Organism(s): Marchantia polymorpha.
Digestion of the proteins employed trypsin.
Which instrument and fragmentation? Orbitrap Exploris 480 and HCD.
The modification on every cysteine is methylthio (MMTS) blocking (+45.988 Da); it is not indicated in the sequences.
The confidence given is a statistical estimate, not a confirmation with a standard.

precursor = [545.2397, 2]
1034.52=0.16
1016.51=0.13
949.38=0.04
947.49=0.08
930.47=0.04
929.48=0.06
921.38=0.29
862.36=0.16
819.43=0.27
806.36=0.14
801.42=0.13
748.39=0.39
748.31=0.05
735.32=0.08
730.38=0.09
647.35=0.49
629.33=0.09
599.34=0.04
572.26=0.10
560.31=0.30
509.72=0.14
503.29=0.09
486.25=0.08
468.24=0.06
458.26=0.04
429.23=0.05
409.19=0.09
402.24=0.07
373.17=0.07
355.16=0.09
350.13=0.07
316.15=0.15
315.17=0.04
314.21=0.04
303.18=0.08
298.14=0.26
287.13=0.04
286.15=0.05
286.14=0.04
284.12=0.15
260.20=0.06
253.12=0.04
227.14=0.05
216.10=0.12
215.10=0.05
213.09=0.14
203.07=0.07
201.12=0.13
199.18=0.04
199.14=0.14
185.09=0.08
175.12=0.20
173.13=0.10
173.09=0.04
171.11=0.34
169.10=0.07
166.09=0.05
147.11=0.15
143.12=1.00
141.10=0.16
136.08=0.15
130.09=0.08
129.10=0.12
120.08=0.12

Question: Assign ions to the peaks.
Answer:
y(1): 147.11
y(2): 260.20
y(3): 409.19
y(4): 572.26
y(5): 735.32
y(6): 806.36
y(7): 921.38
y(8)++: 509.72
b(2): 169.10
b(3): 284.12
b(4): 355.16
y(1)-H2O: 129.10
y(1)-NH3: 130.09
a(2): 141.10
internal-DAY: 350.13
imm(Y): 136.08

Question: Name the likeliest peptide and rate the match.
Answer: APDAYYCLK (almost certain)
Apparently also in the isolation window: AVDSLLSQATSGTVQR, charge 3, m/z 544.96; its peaks: b(2) 171.11, y(1) 175.12, b(3) 286.14, y(2) 303.18, b(4) 373.17, y(3) 402.24, b(5) 486.25, y(4) 503.29, y(5) 560.31, b(6) 599.34, y(6) 647.35, y(7) 748.39, y(8) 819.43, y(9) 947.49, y(10) 1034.52